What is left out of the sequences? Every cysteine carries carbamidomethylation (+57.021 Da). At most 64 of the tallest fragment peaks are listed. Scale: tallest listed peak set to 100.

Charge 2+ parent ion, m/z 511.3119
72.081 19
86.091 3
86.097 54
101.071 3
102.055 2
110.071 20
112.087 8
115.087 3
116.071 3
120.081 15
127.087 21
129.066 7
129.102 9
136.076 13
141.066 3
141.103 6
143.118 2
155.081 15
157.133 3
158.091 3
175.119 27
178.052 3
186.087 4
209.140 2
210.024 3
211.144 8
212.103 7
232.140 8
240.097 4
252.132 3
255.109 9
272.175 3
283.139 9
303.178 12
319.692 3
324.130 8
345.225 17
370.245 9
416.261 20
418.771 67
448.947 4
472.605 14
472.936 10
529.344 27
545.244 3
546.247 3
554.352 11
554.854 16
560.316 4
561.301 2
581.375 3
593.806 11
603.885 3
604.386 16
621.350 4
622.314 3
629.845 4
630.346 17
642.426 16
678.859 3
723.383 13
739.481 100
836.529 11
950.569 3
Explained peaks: y1 = 175.12, y2 = 232.14, y3 = 303.18, y4 = 416.26, y5 = 529.34, y6 = 642.43, y7 = 739.48, y7 2+ = 370.25, y8 = 836.53, y8 2+ = 418.77, y10 = 950.57, b2 = 129.07, b3 = 186.09, b4 = 283.14, a2 = 101.07, a3 = 158.09, GP-CO internal = 127.09, GP internal = 155.08, PL internal = 211.14, GGP internal = 212.10, GPP internal = 252.13, immonium L/I = 86.10, immonium R-NH3 = 112.09
Top candidate: AGGPPLLLAGR (0.99)
Modifications: none | Formula: C46H80N14O12 | Monoisotopic mass: 1020.6080 Da | Precursor mass error: +1.2 ppm | Bonds covered: 10 of 10 | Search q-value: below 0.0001 | Protein match: Coenzyme F420-dependent N5,N10-methenyltetrahydromethanopterin reductase (RAM_47445, A0A9R0UFI4) | Taxon: Amycolatopsis mediterranei | Neutral mass: 1020.609 Da

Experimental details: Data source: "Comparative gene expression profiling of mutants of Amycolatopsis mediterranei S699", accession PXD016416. Source species: Amycolatopsis mediterranei S699. Experimental condition: material: cells. Digestion enzyme: trypsin. Mass spectrometer: Q Exactive.